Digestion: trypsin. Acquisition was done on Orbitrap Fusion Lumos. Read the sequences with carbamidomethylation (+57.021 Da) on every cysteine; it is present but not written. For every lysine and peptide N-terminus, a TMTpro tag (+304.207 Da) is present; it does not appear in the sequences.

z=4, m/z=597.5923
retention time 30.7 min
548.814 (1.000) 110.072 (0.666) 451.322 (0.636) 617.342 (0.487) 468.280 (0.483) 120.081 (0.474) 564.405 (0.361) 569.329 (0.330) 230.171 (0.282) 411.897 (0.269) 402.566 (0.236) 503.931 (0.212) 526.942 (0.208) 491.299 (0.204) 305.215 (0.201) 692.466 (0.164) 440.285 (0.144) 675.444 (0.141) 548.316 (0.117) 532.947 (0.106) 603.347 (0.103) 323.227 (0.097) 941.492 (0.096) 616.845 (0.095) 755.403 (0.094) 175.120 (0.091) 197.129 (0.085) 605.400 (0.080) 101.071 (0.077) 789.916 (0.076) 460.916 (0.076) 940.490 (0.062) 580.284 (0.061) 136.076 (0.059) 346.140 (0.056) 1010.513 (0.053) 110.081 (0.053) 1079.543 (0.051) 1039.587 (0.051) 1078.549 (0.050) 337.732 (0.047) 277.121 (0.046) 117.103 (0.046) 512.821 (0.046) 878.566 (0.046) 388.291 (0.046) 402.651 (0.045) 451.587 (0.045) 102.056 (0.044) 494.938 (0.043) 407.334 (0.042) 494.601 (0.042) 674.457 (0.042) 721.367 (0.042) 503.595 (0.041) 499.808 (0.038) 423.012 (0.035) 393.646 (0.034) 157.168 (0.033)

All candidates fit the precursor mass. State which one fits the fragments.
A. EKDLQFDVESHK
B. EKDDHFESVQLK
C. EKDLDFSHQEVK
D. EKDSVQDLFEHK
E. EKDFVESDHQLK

EKDDHFESVQLK, option B. b and y ions matched to peaks: 2 for A, 12 for B, 2 for C, 2 for D and 4 for E.

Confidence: very high, 99%
Peaks accounted for:
mz,ion
101.071,immonium Q
102.056,immonium E
110.072,immonium H
120.081,immonium F
277.121,FE internal
305.215,whole tag
411.897,b5+++
451.322,y1
460.916,b6+++
491.299,b3++
503.931,b7+++
532.947,b8+++
548.814,b4++
564.405,y2
569.329,y7-NH3++
617.342,b5++
674.457,y3-H2O
675.444,y3-NH3
692.466,y3
755.403,b7++
789.916,b8-H2O++
878.566,y5